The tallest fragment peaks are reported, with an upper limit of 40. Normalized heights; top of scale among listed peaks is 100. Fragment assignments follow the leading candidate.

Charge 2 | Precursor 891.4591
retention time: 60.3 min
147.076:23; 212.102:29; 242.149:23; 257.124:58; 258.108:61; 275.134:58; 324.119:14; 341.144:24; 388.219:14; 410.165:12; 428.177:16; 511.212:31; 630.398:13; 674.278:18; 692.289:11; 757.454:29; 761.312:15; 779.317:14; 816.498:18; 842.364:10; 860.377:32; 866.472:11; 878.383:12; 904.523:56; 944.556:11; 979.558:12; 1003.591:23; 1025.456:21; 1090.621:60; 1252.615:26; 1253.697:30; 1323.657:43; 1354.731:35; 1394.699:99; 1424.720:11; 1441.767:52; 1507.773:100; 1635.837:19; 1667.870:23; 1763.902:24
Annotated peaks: 147.08 (y_1 +Q), 275.13 (y_2 +Q), 388.22 (y_3 +I), 757.45 (y_7), 904.52 (y_8 +F), 1003.59 (y_9 +V), 1090.62 (y_10 +S), 1253.70 (y_11 +Y), 1354.73 (y_12 +T), 1441.77 (y_13 +S), 1667.87 (y_15 +PE), 212.10 (b_2 +NP), 341.14 (b_3 +E), 428.18 (b_4 +S), 692.29 (b_6 +TY), 779.32 (b_7 +S), 878.38 (b_8 +V), 1025.46 (b_9 +F), 1252.62 (b_11 +KV), 1323.66 (b_12 +A), 1394.70 (b_13 +A), 1507.77 (b_14 +I), 1635.84 (b_15 +Q), 257.12 (y_2-H2O), 258.11 (y_2-NH3), 324.12 (b_3-NH3), 410.17 (b_4-H2O), 511.21 (b_5-H2O), 674.28 (b_6-H2O), 761.31 (b_7-H2O), 860.38 (b_8-H2O), 242.15 (int IQ)
Top candidate: NPESTYSVFKVAAIQQ
Assignment confidence: 99%
PTMs: none
Chemical formula: C80H124N20O26
Monoisotopic mass: 1780.8996 Da
Explained intensity: 91%
Bonds covered: 14 of 15
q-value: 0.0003
Protein: Superkiller complex protein 3 (SKIC3, A0A3Q1M8Y4)
Location: 837-852
Protein's organism: Bos taurus
Observed mass: 1780.904 Da

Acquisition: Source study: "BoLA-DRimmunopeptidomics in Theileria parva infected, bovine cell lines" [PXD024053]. Sample from Bos taurus. Protease: none.